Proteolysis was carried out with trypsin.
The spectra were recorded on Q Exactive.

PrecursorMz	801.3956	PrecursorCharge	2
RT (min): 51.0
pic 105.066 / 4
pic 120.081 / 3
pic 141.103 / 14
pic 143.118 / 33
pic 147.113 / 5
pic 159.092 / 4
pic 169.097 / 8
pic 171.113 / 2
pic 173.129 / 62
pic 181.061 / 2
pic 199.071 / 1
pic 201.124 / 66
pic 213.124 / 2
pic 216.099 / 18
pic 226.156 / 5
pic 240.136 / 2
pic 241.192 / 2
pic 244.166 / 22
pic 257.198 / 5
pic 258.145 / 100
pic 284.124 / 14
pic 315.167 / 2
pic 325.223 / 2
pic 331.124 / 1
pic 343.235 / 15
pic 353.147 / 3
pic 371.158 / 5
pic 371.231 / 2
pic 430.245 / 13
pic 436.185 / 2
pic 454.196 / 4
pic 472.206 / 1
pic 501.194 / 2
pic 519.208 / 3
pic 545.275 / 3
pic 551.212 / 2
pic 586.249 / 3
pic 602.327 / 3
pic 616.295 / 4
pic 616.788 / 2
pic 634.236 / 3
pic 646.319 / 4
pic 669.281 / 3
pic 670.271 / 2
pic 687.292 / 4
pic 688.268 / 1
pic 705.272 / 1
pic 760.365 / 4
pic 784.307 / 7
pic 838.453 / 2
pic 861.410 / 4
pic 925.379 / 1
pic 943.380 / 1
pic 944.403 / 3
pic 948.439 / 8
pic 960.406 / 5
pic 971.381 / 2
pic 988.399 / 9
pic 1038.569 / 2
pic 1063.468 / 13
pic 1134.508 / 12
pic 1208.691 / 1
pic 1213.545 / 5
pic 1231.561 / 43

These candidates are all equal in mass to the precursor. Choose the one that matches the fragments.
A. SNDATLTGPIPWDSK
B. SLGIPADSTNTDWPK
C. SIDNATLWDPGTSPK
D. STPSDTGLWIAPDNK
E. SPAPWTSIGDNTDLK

The answer is B.

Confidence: 0.99
Peak identities: y1 (147.11), y2 (244.17), y3 (430.25), y4 (545.28), y5 (646.32), y6 (760.37), y7 (861.41), y8 (948.44), y9 (1063.47), y10 (1134.51), y11 (1231.56), b2 (201.12), b3 (258.15), b4 (371.23), y2-H2O (226.16), y11-H2O (1213.55), b3-H2O (240.14), a2 (173.13), a4 (343.24), internal PA-CO (141.10), internal LG-CO (143.12), internal PA (169.10), internal LG (171.11), internal TN (216.10), internal PAD (284.12), internal NTD (331.12), internal PADS (371.16), internal PADST (472.21), internal PADSTN (586.25), imm. W (159.09)